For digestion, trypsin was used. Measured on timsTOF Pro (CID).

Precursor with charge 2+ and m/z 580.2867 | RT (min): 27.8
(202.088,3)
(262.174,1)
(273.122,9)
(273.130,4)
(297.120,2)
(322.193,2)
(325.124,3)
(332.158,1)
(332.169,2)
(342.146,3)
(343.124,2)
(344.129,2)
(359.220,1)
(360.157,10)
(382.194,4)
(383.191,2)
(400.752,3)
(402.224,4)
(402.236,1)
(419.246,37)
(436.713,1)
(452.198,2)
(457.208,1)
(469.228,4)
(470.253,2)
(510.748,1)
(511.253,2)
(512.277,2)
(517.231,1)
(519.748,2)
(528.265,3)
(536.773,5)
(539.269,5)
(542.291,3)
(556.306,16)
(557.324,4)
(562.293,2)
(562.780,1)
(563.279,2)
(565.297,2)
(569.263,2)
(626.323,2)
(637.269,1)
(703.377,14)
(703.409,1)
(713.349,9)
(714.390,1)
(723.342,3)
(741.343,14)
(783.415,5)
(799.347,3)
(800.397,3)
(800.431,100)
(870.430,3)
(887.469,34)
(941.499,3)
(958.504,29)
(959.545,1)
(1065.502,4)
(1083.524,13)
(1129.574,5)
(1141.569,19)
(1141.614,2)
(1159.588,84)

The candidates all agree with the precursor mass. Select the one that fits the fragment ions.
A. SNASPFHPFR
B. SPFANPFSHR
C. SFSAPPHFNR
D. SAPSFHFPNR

It's A: SNASPFHPFR. Per candidate, the matched b and y ions number 12 for A, 3 for B, 1 for C and 1 for D.

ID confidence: confident
Explained peaks:
b2	202.088
b3	273.122
y2	322.193
b4-H2O	342.146
b4-NH3	343.124
b4	360.157
int PFH	382.194
y3-NH3	402.224
y3	419.246
b5	457.208
int SPFH	469.228
y9-NH3^2	528.265
y9^2	536.773
y4	556.306
y5	703.377
a7	713.349
b7-H2O	723.342
b7	741.343
y6-NH3	783.415
y6	800.431
y7-NH3	870.430
y7	887.469
y8	958.504